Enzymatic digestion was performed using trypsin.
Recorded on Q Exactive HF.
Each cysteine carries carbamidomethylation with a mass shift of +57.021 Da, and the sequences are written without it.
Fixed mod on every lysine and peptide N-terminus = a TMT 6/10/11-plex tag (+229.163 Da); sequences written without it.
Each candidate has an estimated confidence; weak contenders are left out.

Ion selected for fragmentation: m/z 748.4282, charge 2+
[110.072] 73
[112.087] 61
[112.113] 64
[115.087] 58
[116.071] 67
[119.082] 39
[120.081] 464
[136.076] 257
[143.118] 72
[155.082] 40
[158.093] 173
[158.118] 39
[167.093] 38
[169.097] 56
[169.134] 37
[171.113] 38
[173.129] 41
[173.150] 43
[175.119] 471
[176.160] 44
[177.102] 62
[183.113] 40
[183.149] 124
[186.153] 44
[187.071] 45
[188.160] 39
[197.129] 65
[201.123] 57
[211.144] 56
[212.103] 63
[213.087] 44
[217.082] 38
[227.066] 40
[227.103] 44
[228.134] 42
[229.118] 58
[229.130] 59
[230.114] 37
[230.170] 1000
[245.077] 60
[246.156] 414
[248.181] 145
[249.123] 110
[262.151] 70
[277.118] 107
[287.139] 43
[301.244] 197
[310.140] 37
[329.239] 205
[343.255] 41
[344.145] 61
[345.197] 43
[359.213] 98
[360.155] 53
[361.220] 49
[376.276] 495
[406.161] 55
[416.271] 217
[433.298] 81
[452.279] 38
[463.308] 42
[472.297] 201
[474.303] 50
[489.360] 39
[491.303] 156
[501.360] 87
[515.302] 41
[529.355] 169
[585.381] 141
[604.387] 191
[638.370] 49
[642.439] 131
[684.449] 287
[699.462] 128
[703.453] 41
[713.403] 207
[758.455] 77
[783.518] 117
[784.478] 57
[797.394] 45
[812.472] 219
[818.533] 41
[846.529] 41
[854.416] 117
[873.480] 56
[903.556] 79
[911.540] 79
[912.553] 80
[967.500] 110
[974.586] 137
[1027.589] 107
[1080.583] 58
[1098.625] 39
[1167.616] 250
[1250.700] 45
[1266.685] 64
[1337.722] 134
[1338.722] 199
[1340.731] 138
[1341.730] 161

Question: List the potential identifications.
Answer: VSILGFGAFEAR (confidence 99%)

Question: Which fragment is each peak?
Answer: Imm-R-NH3 (112.087); Imm-F (120.081); y1-NH3 (158.093); y1 (175.119); y2-NH3 (229.130); cleaved tag (230.170); y2 (246.156); a1 (301.244); b1 (329.239); b2 (416.271); a3 (501.360); b3 (529.355); b4 (642.439); b5 (699.462); y7 (797.394); a6 (818.533); b6 (846.529); y8 (854.416); b7 (903.556); y9 (967.500); b8 (974.586); y10 (1080.583); y11 (1167.616); b10 (1250.700)
Likely co-fragmented peptide: LEIVVEDAQVDTVIDK (3+, m/z 748.76): y1 (376.276); b2 (472.297); y2 (491.303); b3 (585.381); y3 (604.387); b4 (684.449); y4 (703.453); b5 (783.518); b7 (1027.589); b8 (1098.625)